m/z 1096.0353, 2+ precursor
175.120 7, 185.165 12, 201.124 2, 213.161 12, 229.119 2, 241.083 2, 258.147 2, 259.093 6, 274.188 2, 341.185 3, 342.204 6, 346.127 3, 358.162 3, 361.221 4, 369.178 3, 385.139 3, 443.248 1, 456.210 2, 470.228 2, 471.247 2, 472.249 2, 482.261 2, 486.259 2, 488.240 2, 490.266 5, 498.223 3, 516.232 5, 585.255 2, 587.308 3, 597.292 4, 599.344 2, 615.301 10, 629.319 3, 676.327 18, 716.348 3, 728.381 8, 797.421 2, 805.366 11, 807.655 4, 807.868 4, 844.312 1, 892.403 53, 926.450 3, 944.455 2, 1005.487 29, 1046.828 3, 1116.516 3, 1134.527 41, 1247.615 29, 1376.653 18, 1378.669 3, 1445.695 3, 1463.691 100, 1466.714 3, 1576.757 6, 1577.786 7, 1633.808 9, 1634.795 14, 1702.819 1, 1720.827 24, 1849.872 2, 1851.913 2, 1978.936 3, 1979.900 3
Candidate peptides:
  LVEESGISELEISEGEESVR [0.99]
Mods: none; Mass error: +1.0 ppm; Backbone bonds with an ion: 17 of 19; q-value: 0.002; Cleavage: one end was not made by the enzyme; Stretches of unproven order: L1-V2, G15-E16
Assignments: 175.120 y1, 185.165 a2, 201.124 internal-IS, 213.161 b2, 229.119 internal-VE, 241.083 internal-EE-H2O, 258.147 internal-SGI, 259.093 internal-EE, 274.188 y2, 342.204 b3, 346.127 internal-EES, 358.162 internal-VEE, 361.221 y3, 471.247 b4, 472.249 y4-H2O, 490.266 y4, 587.308 a6, 597.292 b6-H2O, 615.301 b6, 676.327 y6, 728.381 b7, 805.366 y7, 892.403 y8, 926.450 b9-H2O, 944.455 b9, 1005.487 y9, 1116.516 y10-H2O, 1134.527 y10, 1247.615 y11, 1376.653 y12, 1463.691 y13, 1633.808 y15, 1702.819 y16-H2O, 1720.827 y16, 1849.872 y17

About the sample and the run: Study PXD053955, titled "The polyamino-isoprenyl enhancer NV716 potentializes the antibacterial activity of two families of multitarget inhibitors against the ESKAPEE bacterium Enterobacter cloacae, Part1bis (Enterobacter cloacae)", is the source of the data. Sample source (organism): Enterobacter cloacae. The sample: strain: ATCC 23355; material: cell lysate; extract: streptavidin enrichment of click-labelled proteins. Digestion protease: trypsin. Instrument = Q Exactive Plus. These are deconvoluted peaks, so an ion of higher charge, the precursor included, can appear at its 1+ m/z.